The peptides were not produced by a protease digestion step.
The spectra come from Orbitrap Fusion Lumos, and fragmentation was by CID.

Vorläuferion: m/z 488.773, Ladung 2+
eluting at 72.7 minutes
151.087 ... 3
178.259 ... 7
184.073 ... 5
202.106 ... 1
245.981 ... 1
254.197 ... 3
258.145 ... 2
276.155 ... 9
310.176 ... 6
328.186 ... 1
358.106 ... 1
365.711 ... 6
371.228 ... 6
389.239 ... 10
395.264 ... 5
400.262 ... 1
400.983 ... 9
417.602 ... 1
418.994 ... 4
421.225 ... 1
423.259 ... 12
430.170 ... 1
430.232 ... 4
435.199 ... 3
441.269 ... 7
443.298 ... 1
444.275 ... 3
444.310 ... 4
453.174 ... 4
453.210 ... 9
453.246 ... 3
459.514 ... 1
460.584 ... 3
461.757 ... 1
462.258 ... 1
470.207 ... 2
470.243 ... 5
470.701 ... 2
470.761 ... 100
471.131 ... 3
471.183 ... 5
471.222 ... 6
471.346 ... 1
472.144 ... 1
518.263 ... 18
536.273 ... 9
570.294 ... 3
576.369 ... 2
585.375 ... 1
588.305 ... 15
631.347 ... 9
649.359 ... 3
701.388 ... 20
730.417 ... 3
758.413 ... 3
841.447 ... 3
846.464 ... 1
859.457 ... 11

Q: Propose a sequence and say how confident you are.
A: EVVIM(ox)IGTV
Match confidence: 99%

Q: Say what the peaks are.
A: 276.155 (y3), 389.239 (y4), 536.273 (y5), 649.359 (y6), 328.186 (b3), 441.269 (b4), 588.305 (b5), 701.388 (b6), 758.413 (b7), 859.457 (b8), 258.145 (y3-H2O), 371.228 (y4-H2O), 518.263 (y5-H2O), 631.347 (y6-H2O), 730.417 (y7-H2O), 310.176 (b3-H2O), 423.259 (b4-H2O), 570.294 (b5-H2O), 841.447 (b8-H2O)

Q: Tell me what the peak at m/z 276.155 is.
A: Assignment for m/z 276.155: y3, i.e. the last 3 residues (GTV), charge 1+.